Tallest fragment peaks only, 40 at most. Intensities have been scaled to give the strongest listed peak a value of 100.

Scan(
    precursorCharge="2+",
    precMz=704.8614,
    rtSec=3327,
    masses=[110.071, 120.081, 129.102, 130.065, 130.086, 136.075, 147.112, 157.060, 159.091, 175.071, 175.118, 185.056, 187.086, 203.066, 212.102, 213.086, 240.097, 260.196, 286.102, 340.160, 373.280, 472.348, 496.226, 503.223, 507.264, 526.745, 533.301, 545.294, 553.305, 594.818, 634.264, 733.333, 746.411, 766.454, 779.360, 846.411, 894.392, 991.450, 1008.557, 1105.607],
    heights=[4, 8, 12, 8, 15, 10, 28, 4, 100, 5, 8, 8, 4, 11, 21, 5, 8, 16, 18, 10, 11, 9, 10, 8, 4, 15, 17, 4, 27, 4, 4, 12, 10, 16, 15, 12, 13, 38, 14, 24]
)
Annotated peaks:
147.112 y1 +K
260.196 y2 +I
373.280 y3 +L
472.348 y4 +V
766.454 y6 +YM
1008.557 y8 +NQ
1105.607 y9 +P
553.305 y9²⁺
203.066 b2 +DS
129.102 y1-H2O
130.086 y1-NH3
594.818 y10-H2O²⁺
185.056 b2-H2O
286.102 b3-H2O
175.071 a2
340.160 int(PNQ)
503.223 int(PNQY)
507.264 int(YMVL)
634.264 int(PNQYM)
733.333 int(PNQYMV)
136.075 imm. Y
Peptide call: DSTPNQYMVLIK
Match confidence: very high
Formula: C62H101N15O20S; Monoisotopic mass: 1407.7068 Da; Mass error: +1.0 ppm; Share of listed intensity explained: 47%; Cleavages seen: 8 of 11; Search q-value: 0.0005

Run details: The origin of the sample is Xenopus laevis. Proteolysis was carried out with trypsin. Instrument = Q Exactive Plus.